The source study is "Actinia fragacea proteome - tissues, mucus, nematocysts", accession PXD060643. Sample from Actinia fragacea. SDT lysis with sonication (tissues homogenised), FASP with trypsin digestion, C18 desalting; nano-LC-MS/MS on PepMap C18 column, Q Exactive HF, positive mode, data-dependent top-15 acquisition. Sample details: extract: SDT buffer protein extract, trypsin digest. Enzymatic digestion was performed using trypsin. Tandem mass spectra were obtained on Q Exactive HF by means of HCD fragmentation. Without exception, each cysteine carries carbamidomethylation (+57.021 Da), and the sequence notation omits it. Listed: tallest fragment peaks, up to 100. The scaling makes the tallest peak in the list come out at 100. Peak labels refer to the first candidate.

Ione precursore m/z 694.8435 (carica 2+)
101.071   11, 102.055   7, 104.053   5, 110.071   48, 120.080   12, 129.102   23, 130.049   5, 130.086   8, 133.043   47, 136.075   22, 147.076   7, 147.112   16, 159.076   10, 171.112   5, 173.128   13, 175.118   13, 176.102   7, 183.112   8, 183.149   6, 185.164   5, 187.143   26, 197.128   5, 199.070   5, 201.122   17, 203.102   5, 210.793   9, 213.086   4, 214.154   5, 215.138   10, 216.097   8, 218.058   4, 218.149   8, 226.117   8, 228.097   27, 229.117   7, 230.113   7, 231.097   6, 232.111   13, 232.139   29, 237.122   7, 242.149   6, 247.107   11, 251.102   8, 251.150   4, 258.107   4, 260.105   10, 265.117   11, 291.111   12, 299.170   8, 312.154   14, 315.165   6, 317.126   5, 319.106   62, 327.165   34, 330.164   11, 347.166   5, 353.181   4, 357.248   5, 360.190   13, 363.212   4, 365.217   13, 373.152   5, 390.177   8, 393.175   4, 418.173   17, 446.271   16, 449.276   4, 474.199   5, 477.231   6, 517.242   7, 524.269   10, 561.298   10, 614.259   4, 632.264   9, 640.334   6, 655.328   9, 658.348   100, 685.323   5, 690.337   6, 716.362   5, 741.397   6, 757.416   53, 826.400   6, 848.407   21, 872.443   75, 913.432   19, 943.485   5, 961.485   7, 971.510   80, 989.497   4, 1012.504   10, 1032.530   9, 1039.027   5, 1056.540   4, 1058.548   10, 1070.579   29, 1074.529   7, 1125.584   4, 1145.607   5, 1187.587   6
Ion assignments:
ion	m/z
y1 +R	175.118
y2 +G	232.139
y3 +D	347.166
y5 +TL	561.298
y6 +P	658.348
y7 +V	757.416
y8 +D	872.443
y9 +V	971.510
y10 +V	1070.579
b2 +TG	159.076
b3 +C	319.106
b4 +V	418.173
b5 +V	517.242
b6 +D	632.264
y6-H2O	640.334
b6-H2O	614.259
a3	291.111
a4	390.177
internal-DVP	312.154
internal-GCV	317.126
internal-TLD	330.164
internal-CVVD	474.199
imm(C(cam))	133.043
Matches: {"TGCVVDVPTLDGR": "99%"}
Calculated monoisotopic mass: 1387.6766 Da
Intensity explained: 45%
Bond coverage: 10 of 12
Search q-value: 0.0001
Measured neutral mass: 1387.672 Da
Cleavage: one end was not made by the enzyme